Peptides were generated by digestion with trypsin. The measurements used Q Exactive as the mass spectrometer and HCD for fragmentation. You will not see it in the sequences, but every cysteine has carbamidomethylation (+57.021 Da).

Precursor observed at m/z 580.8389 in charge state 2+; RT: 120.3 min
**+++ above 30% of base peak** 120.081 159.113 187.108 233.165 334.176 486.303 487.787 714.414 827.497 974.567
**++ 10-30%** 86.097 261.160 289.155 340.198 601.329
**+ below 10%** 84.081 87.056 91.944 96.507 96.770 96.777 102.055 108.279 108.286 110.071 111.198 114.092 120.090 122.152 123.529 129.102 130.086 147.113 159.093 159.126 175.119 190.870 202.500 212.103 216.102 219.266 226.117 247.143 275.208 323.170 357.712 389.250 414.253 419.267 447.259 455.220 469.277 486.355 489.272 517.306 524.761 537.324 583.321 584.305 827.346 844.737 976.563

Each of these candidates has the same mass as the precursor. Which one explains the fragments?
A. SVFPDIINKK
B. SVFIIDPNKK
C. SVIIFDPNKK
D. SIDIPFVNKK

Candidate B, SVFIIDPNKK. b and y ions matched: 10 for A, 15 for B, 9 for C and 4 for D.

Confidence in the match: secure, 99%
Peak annotations: a2 (159.113); y4 (486.303); y6 (714.414); immonium F (120.081); b3 (334.176); b2 (187.108); int. FI-CO (233.165); y8 (974.567); y8^2+ (487.787); y7 (827.497); y5 (601.329); int. FI (261.160); int. PNK (340.198); immonium L/I (86.097); y7^2+ (414.253); b4 (447.259); y1 (147.113); int. PN (212.103); y4-NH3 (469.277); y1-H2O (129.102); y2 (275.208); int. FIID (489.272); y1-NH3 (130.086); immonium N (87.056); a4 (419.267); y9^2+ (537.324); y5-NH3 (584.305); y6^2+ (357.712); y5-H2O (583.321); y3 (389.250); immonium K-NH3 (84.081); int. VF (247.143)